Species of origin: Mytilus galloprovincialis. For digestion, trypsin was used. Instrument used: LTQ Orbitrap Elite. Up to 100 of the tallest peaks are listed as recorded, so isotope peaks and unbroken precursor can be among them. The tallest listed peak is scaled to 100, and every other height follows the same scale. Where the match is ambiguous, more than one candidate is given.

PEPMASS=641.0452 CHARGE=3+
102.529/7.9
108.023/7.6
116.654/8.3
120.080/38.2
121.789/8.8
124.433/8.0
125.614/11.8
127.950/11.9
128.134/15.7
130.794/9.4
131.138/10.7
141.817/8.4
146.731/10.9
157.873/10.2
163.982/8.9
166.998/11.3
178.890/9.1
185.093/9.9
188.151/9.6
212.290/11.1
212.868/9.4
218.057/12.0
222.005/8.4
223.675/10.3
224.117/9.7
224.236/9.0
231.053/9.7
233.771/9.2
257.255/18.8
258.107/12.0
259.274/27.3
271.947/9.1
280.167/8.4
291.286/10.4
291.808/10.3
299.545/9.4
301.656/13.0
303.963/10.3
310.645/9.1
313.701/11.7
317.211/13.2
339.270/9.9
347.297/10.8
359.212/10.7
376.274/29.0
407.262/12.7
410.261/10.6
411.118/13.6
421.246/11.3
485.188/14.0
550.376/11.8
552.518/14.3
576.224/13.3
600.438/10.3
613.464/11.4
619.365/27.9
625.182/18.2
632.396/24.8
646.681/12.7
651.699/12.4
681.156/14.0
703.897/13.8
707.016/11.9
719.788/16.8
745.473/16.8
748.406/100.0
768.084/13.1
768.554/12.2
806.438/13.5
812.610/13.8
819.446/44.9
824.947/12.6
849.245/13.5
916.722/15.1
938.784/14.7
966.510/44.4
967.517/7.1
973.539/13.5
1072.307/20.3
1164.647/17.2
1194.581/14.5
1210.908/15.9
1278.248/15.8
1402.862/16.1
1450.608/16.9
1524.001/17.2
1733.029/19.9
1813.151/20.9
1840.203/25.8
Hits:
* (+229.16)-EFLEAFPLLQQK(+229.16) (prob. 99%)
Elemental formula: C86[13C]8H147N17[15N]2O23
Calculated mass: 1920.1126 Da
Error: +0.6 ppm
Bond coverage: 8 of 11
Source protein: phenylalanine 4-monooxygenase (MGAL_10B034355, A0A8B6G0G5)
Species: Mytilus galloprovincialis
Neutral mass: 1920.114 Da
Order taken from the database: F2-L3, P7-L8
Peaks accounted for: y(1) 376.274, y(3) 632.396, y(4) 745.473, b(1) 359.212, b(3) 619.365, b(4) 748.406, b(5) 819.446, b(6) 966.510, F immonium 120.080, reporter 128.134, reporter 131.138, b(6)+i 967.517